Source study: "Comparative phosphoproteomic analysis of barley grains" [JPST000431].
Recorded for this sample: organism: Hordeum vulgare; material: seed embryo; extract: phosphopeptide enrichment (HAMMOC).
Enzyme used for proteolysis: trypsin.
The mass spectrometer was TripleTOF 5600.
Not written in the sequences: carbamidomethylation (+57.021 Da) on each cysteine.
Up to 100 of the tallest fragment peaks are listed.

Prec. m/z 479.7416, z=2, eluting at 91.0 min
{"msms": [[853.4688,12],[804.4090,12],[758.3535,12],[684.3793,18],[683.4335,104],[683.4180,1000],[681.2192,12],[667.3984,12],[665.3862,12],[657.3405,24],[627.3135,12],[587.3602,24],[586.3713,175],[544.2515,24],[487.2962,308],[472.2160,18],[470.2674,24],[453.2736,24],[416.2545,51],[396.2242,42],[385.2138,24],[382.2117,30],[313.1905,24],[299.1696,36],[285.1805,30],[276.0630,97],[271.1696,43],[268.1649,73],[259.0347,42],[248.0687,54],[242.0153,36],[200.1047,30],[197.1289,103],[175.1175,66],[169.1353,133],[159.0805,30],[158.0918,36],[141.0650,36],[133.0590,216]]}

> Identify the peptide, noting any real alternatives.
DCPVAQLR, 0.99

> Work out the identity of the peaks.
158.0918	y1-NH3
175.1175	y1
197.1289	internal-PV
248.0687	a2
268.1649	internal-PVA
271.1696	y2-NH3
276.0630	b2
299.1696	internal-VAQ
396.2242	internal-PVAQ
416.2545	y3
470.2674	y4-NH3
487.2962	y4
586.3713	y5
683.4180	y6

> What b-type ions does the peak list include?
b2.

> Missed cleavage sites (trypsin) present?
No missed cleavages.

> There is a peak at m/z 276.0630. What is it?
Identity of m/z 276.0630: b2 - the first 2 residues (DC), charge 1+.